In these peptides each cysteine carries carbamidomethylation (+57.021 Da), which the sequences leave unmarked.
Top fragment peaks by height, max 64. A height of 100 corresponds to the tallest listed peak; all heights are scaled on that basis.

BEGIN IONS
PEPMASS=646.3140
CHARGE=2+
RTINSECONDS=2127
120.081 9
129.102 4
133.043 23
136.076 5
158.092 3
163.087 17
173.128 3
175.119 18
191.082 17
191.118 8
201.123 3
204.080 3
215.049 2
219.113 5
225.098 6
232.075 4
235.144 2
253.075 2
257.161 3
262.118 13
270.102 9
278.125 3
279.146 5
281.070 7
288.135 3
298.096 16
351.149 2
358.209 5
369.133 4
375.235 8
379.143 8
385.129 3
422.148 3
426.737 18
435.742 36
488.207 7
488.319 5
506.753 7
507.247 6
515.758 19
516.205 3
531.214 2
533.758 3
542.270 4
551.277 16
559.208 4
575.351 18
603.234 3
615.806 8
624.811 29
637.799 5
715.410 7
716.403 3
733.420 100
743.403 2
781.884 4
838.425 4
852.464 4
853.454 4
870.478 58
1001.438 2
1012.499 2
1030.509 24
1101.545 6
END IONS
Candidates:
  (carb)-FACHSASLTVR (confidence 0.99)
Chemical formula: C54H86N18O17S | Theoretical neutral mass: 1290.6139 Da | Intensity explained: 80% | Species: Homo sapiens | Measured neutral mass: 1290.613 Da
Peak annotations: 120.081 = immonium F | 133.043 = immonium C(cam) | 158.092 = y1-17 | 163.087 = a1 | 173.128 = SL-28 internal | 175.119 = y1 | 191.082 = b1 | 201.123 = SL internal | 204.080 = AC-28 internal | 225.098 = HS internal | 232.075 = AC internal | 257.161 = y2-17 | 262.118 = b2 | 270.102 = CH-28 internal | 298.096 = CH internal | 358.209 = y3-17 | 369.133 = ACH internal | 375.235 = y3 | 385.129 = CHS internal | 422.148 = b3 | 426.737 = y8-18(2+) | 435.742 = y8(2+) | 488.319 = y4 | 506.753 = y9-18(2+) | 507.247 = y9-17(2+) | 515.758 = y9(2+) | 531.214 = a4 | 542.270 = y10-18(2+) | 551.277 = y10(2+) | 559.208 = b4 | 575.351 = y5 | 637.799 = parent-17(2+) | 715.410 = y7-18 | 733.420 = y7 | 852.464 = y8-18 | 853.454 = y8-17 | 870.478 = y8 | 1012.499 = y9-18 | 1030.509 = y9 | 1101.545 = y10

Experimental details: The sample comes from Homo sapiens. Recorded for this sample: clinical group: histologically normal; time: fetal; material: testis; extract: basic reversed-phase peptide fractionation; method: basic reversed-phase fractionation, LTQ Orbitrap Elite; fraction: 05. Enzyme used for proteolysis: trypsin. Fragmentation = HCD.